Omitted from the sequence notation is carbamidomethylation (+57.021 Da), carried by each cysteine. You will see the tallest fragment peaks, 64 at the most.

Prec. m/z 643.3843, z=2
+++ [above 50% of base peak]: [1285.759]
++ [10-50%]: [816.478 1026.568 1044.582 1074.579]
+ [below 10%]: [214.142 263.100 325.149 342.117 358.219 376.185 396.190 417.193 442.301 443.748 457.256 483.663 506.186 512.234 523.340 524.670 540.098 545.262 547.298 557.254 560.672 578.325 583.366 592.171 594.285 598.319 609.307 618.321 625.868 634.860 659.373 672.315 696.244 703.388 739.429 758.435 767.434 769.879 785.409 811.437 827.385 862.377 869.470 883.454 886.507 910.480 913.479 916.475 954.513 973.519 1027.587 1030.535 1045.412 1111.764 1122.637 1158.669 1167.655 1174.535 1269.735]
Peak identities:
| m/z | ion |
|---|---|
| 457.26 | b8^2 |
| 583.37 | b5 |
| 634.86 | p-NH3^2 |
| 703.39 | y6 |
| 767.43 | b7-NH3 |
| 816.48 | y7 |
| 913.48 | b8 |
| 1026.57 | b9 |
| 1044.58 | y9 |
| 1122.64 | b10-NH3 |
| 1285.76 | p |
Likeliest peptide: KLDIISNEILK [confident, 99%]
PTMs: none | Monoisotopic mass: 1284.7653 Da | Precursor error: -8.7 ppm | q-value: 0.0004 | Neutral mass: 1284.754 Da | Residues the ladder does not order: K1-L2, D3-I4, S6-E8, L10-K11

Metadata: For digestion, trypsin was used. Spectra from timsTOF Pro.